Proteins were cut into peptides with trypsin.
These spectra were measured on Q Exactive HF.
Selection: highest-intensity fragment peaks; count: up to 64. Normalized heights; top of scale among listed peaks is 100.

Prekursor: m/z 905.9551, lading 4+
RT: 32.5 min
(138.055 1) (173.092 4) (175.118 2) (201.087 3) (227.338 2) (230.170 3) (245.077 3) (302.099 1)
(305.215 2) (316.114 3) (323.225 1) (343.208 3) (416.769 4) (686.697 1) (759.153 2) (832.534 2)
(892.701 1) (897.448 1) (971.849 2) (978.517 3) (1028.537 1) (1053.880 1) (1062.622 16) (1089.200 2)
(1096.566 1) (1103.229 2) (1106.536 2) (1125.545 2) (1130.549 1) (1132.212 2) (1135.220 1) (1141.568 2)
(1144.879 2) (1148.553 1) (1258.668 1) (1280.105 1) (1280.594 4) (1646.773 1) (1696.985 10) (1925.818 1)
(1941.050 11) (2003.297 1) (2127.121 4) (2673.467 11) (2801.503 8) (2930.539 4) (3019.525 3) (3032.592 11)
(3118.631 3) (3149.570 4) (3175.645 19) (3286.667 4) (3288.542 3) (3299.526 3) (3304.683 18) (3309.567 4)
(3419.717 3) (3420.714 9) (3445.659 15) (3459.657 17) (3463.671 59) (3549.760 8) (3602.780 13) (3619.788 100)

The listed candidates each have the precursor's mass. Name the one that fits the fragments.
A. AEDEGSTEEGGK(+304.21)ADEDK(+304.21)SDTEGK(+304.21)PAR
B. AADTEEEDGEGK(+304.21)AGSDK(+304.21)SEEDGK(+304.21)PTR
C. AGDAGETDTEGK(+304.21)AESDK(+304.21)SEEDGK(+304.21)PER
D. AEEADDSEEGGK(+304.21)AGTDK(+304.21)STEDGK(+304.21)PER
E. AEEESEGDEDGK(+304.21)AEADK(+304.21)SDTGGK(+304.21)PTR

A (AEDEGSTEEGGK(+304.21)ADEDK(+304.21)SDTEGK(+304.21)PAR). For the b and y ions, the match counts are 16 for A, 2 for B, 4 for C, 5 for D and 4 for E.

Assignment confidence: very high
Peak assignments:
175.118,y1
343.208,y3
832.534,y5
416.769,y5++
1062.622,y7
1696.985,y10
1941.050,y12
1028.537,y13++
2127.121,y14
2673.467,y17
3032.592,y20
3420.714,y24
3549.760,y25
201.087,b2
316.114,b3
1280.105,b19++
173.092,a2
302.099,int DEG
305.215,tag ion